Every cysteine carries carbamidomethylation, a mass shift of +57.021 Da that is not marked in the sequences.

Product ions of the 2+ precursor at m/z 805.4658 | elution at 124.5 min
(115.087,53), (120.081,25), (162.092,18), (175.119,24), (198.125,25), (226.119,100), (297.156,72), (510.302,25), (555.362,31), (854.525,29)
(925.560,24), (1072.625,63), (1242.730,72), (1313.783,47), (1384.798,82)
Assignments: imm. F 120.081, y1 175.119, a2 198.125, b2 226.119, b3 297.156, y5 555.362, y7 854.525, y8 925.560, y9 1072.625, y11 1242.730, y12 1313.783, y13 1384.798
Possible identities:
#1 PQAAGIFAWLPLGLR | 0.99
Formula: C78H120N20O17; Calculated mass: 1608.9140 Da; Explained intensity: 86%; Measured neutral mass: 1608.917 Da; Stretches of unproven order: P1-Q2, G5-I6, W9-L10, P11-L14

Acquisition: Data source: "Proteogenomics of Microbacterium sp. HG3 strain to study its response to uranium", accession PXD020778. The sample analysed here came from Microbacterium sp. Sample details: strain: HG3. Cleaved with trypsin. The mass spectrometer was Q Exactive HF.